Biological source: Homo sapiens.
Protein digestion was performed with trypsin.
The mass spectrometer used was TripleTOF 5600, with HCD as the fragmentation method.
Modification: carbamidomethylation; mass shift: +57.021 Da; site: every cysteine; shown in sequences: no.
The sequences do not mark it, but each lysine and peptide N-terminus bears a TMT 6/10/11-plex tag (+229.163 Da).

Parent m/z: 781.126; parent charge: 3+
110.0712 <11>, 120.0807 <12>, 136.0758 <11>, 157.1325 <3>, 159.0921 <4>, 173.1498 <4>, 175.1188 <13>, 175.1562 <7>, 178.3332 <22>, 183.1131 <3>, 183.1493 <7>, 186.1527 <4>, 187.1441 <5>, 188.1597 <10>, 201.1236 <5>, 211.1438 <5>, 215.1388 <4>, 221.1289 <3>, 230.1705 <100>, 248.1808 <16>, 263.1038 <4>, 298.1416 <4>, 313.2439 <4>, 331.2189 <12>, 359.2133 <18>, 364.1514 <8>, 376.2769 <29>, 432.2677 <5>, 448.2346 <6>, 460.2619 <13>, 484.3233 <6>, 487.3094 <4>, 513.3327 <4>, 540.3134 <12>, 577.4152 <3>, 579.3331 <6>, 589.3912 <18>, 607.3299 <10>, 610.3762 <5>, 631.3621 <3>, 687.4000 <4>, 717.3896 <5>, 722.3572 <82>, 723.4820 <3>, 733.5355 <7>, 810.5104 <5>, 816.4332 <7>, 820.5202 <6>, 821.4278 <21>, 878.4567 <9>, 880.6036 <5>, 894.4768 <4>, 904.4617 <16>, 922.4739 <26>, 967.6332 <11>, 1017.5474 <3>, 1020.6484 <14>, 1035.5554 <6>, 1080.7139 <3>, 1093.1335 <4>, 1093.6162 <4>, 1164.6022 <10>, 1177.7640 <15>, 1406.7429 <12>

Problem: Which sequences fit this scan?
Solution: ETFDVTLEPLSFKK
Confidence in the match: 99%

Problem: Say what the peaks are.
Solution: 120.0807 is imm(F) | 183.1131 is int(VT-H2O) | 183.1493 is int(PL-CO) | 187.1441 is int(TL-CO) | 201.1236 is int(VT) | 211.1438 is int(PL) | 215.1388 is int(TL) | 230.1705 is whole tag | 263.1038 is int(FD) | 331.2189 is a1 | 359.2133 is b1 | 364.1514 is int(TFD) | 376.2769 is y1 | 432.2677 is a2 | 460.2619 is b2 | 484.3233 is y4(2+) | 579.3331 is a3 | 589.3912 is y6(2+) | 607.3299 is b3 | 722.3572 is b4 | 733.5355 is y2 | 810.5104 is y10(2+) | 821.4278 is b5 | 880.6036 is y3 | 894.4768 is a6 | 904.4617 is b6-H2O | 922.4739 is b6 | 967.6332 is y4 | 1017.5474 is b7-H2O | 1035.5554 is b7 | 1080.7139 is y5 | 1164.6022 is b8 | 1177.7640 is y6

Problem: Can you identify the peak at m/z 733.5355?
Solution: What appears at m/z 733.5355 is y2, namely the last 2 residues (KK), charge 1+.